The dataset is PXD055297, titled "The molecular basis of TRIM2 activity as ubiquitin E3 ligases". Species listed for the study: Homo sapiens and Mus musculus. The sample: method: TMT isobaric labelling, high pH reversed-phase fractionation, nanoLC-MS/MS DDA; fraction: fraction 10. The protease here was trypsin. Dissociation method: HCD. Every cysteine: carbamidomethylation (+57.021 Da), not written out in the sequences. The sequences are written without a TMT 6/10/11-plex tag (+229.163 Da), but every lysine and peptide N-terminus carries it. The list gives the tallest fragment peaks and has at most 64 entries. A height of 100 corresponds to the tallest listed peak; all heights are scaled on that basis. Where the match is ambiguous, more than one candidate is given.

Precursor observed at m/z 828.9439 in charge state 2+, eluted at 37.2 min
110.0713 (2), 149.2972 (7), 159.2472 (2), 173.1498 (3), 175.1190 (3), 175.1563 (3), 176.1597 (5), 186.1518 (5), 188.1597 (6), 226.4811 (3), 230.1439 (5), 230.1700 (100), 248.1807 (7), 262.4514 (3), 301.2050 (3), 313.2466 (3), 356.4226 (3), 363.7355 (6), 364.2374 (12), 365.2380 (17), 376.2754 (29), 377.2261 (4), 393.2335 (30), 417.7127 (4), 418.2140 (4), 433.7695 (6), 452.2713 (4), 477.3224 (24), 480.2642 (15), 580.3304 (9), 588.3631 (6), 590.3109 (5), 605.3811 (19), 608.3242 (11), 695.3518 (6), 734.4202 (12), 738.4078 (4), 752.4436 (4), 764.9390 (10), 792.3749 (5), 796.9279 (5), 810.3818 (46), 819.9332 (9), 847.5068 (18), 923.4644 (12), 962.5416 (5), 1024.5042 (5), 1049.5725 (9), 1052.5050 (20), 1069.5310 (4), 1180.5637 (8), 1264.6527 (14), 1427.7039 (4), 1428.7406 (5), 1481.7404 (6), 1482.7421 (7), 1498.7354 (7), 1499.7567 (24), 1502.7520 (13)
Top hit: YSQSDLEQTK
Chance of being right: 0.99
Calculated mass: 1655.8772 Da; Mass error: -2.4 ppm; Explained intensity: 68%; Bonds covered: 9 of 9; Precursor neutral mass: 1655.873 Da; Order not shown by the fragments: none
Peak annotations: 230.1700: cleaved tag, 365.2380: a1, 376.2754: y1, 393.2335: b1, 452.2713: a2, 477.3224: y2, 480.2642: b2, 580.3304: a3, 590.3109: b3-18, 605.3811: y3, 608.3242: b3, 695.3518: b4, 734.4202: y4, 792.3749: b5-18, 810.3818: b5, 819.9332: p-18^2, 847.5068: y5, 923.4644: b6, 962.5416: y6, 1049.5725: y7, 1052.5050: b7, 1180.5637: b8, 1264.6527: y9